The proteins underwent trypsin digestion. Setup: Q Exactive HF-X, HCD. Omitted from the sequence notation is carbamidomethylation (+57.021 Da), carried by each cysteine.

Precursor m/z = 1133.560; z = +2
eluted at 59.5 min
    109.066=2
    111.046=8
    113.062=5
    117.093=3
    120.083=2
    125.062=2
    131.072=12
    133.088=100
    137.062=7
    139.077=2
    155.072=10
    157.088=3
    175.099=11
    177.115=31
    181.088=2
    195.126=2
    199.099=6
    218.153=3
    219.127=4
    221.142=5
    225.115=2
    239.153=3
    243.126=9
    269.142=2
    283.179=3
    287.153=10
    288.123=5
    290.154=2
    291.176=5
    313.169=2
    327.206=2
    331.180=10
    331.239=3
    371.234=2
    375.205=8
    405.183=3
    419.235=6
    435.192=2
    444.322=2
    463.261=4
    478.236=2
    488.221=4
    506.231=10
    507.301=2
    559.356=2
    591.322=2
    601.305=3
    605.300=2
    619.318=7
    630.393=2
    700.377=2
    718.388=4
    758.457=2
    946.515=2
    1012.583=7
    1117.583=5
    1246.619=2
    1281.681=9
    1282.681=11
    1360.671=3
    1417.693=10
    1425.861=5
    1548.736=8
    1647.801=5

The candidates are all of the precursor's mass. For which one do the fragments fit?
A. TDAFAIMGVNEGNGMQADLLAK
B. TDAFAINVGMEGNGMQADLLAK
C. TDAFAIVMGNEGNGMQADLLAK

C, i.e. TDAFAIVMGNEGNGMQADLLAK.

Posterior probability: 99%
What each peak is: {"120.083": "immonium F", "218.153": "y2", "288.123": "b3", "290.154": "internal AFA", "331.239": "y3", "405.183": "internal DAFA", "435.192": "b4", "444.322": "y4", "478.236": "a5", "488.221": "b5-18", "506.231": "b5", "559.356": "y5", "591.322": "a6", "601.305": "b6-18", "619.318": "b6", "630.393": "y6", "700.377": "b7-18", "718.388": "b7", "758.457": "y7", "946.515": "y9", "1117.583": "y11", "1246.619": "y12", "1360.671": "y13", "1417.693": "y14", "1548.736": "y15", "1647.801": "y16"}